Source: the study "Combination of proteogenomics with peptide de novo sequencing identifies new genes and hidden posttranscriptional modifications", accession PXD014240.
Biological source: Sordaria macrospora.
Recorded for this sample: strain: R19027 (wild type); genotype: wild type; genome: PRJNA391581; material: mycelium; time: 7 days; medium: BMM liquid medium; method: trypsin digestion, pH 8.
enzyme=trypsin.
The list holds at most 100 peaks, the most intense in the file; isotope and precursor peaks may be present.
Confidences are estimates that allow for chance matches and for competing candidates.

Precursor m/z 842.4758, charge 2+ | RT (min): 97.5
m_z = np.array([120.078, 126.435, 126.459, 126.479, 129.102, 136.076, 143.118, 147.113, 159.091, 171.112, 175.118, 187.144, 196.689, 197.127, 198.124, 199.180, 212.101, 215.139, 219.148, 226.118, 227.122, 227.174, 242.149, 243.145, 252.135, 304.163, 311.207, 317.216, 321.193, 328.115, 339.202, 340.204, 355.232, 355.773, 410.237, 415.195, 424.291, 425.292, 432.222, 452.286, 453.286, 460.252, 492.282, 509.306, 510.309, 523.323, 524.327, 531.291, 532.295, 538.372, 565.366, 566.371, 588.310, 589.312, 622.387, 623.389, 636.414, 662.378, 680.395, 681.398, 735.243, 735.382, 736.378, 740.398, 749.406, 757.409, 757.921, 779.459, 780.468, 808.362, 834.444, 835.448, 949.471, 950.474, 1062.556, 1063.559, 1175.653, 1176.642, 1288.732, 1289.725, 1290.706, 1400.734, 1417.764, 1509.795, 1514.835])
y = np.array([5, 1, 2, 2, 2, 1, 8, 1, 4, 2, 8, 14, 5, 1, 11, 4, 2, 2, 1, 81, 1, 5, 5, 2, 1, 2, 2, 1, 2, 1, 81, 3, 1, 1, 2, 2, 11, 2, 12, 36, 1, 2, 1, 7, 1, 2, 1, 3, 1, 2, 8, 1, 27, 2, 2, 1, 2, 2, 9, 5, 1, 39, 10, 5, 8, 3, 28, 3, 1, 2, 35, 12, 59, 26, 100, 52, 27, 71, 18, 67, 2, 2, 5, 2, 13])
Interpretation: AVPQLILDVFGVQER, probability 0.99
Monoisotopic mass: 1682.9356 Da | Explained intensity: 71% | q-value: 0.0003 | From protein: Protein transport protein SEC24 (SMACR_03493, A0A8S8ZGI0) | Location: 843-857 | Precursor neutral mass: 1682.937 Da | Cleavage: one end was not made by the enzyme
Ion assignments: 175.12 (y1) | 304.16 (y2) | 432.22 (y3) | 531.29 (y4) | 588.31 (y5) | 735.38 (y6) | 834.44 (y7) | 949.47 (y8) | 1062.56 (y9) | 1175.65 (y10) | 1288.73 (y11) | 757.41 (y13^2) | 171.11 (b2) | 509.31 (b5) | 622.39 (b6) | 415.20 (y3-17) | 492.28 (b5-17) | 143.12 (a2) | 197.13 (VP internal) | 198.12 (PQ-28 internal) | 199.18 (LI-28 internal) | 226.12 (PQ internal) | 227.17 (LI internal) | 242.15 (QL internal) | 339.20 (PQL internal) | 355.23 (QLI internal) | 452.29 (PQLI internal) | 565.37 (PQLIL internal) | 680.40 (PQLILD internal) | 120.08 (imm(F)) | 227.12 (PQ internal M+1) | 340.20 (PQL internal M+1) | 453.29 (PQLI internal M+1) | 510.31 (b5 M+1) | 532.30 (y4 M+1) | 566.37 (PQLIL internal M+1) | 589.31 (y5 M+1) | 623.39 (b6 M+1) | 681.40 (PQLILD internal M+1) | 835.45 (y7 M+1) | 950.47 (y8 M+1) | 1063.56 (y9 M+1)